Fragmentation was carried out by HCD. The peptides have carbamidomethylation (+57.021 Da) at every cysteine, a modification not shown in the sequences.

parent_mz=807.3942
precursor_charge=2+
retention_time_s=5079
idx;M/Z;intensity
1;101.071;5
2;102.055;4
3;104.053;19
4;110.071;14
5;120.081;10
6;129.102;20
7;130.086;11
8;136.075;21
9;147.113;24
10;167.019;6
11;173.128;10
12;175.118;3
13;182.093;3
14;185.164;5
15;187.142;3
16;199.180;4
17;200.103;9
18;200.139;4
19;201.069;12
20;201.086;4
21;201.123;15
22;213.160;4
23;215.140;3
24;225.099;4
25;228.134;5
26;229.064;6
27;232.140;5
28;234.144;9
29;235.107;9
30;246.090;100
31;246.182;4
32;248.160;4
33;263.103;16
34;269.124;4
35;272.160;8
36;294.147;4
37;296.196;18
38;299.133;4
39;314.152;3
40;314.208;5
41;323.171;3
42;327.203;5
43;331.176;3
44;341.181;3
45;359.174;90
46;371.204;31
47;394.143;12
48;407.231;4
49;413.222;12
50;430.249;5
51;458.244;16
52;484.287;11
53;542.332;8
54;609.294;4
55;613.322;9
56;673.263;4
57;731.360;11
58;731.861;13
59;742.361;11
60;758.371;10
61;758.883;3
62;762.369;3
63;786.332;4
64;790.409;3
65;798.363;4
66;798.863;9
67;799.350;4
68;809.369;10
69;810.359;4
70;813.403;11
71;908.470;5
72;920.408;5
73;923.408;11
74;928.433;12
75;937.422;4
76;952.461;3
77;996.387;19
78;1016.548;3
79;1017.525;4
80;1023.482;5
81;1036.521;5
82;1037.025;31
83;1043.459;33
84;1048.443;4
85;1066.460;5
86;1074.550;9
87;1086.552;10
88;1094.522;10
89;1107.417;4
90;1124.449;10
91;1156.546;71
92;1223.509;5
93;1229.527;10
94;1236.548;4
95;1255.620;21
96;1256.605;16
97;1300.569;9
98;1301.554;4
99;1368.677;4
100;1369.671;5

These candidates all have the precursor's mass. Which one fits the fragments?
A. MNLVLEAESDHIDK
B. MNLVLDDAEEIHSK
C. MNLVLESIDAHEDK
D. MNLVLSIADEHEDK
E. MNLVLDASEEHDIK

Candidate B. Count of matched b and y ions: 8 for A, 14 for B, 9 for C, 9 for D and 9 for E.

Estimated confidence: almost certain
Peak assignments: 102.055 = E immonium; 104.053 = M immonium; 110.071 = H immonium; 129.102 = y1-H2O; 130.086 = y1-NH3; 147.113 = y1; 185.164 = LV-CO internal; 200.139 = NL-CO internal; 201.086 = AE internal; 213.160 = LV internal; 225.099 = HS internal; 228.134 = NL internal; 229.064 = b2-NH3; 234.144 = y2; 246.090 = b2; 327.203 = NLV internal; 331.176 = a3; 359.174 = b3; 371.204 = y3; 430.249 = a4; 458.244 = b4; 484.287 = y4; 613.322 = y5; 742.361 = y6; 813.403 = y7; 928.433 = y8; 1043.459 = y9; 1156.546 = y10; 1255.620 = y11